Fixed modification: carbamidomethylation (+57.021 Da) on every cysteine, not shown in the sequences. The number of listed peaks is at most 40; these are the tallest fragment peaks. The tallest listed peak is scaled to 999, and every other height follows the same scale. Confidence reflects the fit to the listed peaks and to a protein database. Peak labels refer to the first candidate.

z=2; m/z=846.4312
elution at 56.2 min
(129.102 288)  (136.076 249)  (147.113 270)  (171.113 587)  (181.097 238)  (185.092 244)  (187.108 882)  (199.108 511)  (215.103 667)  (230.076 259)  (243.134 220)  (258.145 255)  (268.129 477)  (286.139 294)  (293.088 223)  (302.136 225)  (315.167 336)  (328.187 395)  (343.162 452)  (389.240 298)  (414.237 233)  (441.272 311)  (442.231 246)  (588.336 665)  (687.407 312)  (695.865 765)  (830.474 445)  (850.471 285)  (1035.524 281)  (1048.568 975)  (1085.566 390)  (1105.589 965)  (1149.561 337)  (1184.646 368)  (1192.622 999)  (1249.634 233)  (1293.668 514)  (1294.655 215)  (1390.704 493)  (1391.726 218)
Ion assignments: 129.10 (y_1-H2O); 136.08 (imm. Y); 147.11 (y_1); 171.11 (int VA); 181.10 (int PT-H2O); 185.09 (int SP); 187.11 (a_2); 199.11 (int PT); 215.10 (b_2); 243.13 (int LE); 258.15 (y_2-H2O); 268.13 (int SPT-H2O); 286.14 (int SPT); 302.14 (b_3); 389.24 (y_3); 588.34 (y_5); 687.41 (y_6); 695.87 (y_13 2+); 850.47 (y_7); 1048.57 (y_9); 1105.59 (y_10); 1192.62 (y_11); 1293.67 (y_12)
Possible peptides:
#1 DVSPTSGPTYVAQLEK	secure, 99%
PTMs: none
Elemental formula: C74H118N18O27
Monoisotopic mass: 1690.8414 Da
Precursor mass error: +3.8 ppm
Cleavages seen: 11 of 15
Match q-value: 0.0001
Likely interfering peptide: GDGLVVNGM[+15.9949]PVSLSATR/2 at m/z 844.94, with 230.08 (b_3); 343.16 (b_4); 442.23 (b_5); 830.47 (y_8)

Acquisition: The analysed material came from Phaeocystis antarctica. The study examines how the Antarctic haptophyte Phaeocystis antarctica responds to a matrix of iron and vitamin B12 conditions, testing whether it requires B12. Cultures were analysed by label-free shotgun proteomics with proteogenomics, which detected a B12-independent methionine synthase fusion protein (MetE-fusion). Digestion of the proteins employed trypsin. Acquisition instrument: Q Exactive.